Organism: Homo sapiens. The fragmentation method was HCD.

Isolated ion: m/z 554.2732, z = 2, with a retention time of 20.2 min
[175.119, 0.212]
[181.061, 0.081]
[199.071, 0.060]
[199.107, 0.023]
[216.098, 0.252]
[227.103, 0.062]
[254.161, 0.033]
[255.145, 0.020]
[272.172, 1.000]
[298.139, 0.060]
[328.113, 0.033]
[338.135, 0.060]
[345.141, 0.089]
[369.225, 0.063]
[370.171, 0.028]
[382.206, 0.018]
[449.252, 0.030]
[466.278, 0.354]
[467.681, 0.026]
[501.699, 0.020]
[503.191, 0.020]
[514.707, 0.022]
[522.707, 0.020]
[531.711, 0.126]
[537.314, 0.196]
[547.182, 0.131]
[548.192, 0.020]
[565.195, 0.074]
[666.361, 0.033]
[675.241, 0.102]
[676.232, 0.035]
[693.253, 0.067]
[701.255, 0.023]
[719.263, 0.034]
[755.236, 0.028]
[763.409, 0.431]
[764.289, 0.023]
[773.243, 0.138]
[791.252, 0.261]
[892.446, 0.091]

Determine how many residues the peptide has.
10 residues long.

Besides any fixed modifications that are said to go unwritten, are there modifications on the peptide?
None.

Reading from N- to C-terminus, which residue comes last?
The residue is arginine (R).

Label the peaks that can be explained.
175.119 (y1) | 199.071 (b2-NH3) | 199.107 (internal EP-CO) | 216.098 (b2) | 227.103 (internal EP) | 254.161 (y2-H2O) | 255.145 (y2-NH3) | 272.172 (y2) | 298.139 (internal PEA) | 328.113 (b3-NH3) | 345.141 (b3) | 369.225 (y3) | 382.206 (y7++) | 449.252 (y4-NH3) | 466.278 (y4) | 537.314 (y5) | 666.361 (y6) | 763.409 (y7) | 892.446 (y8)

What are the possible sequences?
SQEPEAPPPR (almost certain, 99%)

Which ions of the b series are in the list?
b2 and b3.